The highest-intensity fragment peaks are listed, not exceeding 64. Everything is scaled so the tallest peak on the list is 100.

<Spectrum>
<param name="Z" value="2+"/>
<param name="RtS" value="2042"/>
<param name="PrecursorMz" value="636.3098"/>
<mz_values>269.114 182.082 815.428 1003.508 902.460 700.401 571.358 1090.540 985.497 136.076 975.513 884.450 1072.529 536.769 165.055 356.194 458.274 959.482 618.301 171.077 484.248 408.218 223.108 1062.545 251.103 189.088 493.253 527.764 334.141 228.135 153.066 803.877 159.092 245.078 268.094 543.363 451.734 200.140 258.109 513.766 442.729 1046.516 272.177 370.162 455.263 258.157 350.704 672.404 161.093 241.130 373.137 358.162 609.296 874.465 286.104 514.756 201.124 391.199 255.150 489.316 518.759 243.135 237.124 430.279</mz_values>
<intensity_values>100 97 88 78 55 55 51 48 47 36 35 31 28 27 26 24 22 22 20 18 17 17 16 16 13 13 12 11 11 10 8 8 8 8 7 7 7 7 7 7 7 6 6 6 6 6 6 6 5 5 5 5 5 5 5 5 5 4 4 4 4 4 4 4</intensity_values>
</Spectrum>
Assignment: TRTVLEN[Deamidated]STSY (prob. 99%)
Modified residues: deamidation on N7
Theoretical neutral mass: 1270.6041 Da
Precursor mass error: +0.7 ppm
Share of listed intensity explained: 78%
Cleavages seen: 8 of 10
Species: Homo sapiens
Precursor neutral mass: 1270.605 Da
Stretches of unproven order: T1-R2, T3-V4
Matched peaks: 182.082: y1+ +Y, 269.114: y2+ +S, 370.162: y3+ +T, 258.157: b2+ +TR, 458.274: b4+ +TV, 571.358: b5+ +L, 700.401: b6+ +E, 350.704: b6++, 815.428: b7+ +N[Deamidated], 408.218: b7++, 902.460: b8+ +S, 451.734: b8++, 1003.508: b9+ +T, 1090.540: b10+ +S, 251.103: y2-H2O+, 241.130: b2-NH3+, 884.450: b8-H2O+, 442.729: b8-H2O++, 985.497: b9-H2O+, 493.253: b9-H2O++, 1072.529: b10-H2O+, 536.769: b10-H2O++, 430.279: a4+, 543.363: a5+, 672.404: a6+, 874.465: a8+, 975.513: a9+, 1062.545: a10+, 161.093: internal ST-CO, 171.077: internal ST-H2O, 189.088: internal ST, 201.124: internal TV, 243.135: internal LE, 245.078: internal EN[Deamidated], 358.162: internal LEN[Deamidated], 136.076: Y immonium

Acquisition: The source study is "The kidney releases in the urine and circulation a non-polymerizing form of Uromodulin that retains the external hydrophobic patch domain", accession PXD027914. Material from Homo sapiens was analysed. Sample conditions: method: Orbitrap Fusion Lumos, chymotrypsin digest, EThcD. For digestion, chymotrypsin was used. Fragment ions were generated by HCD.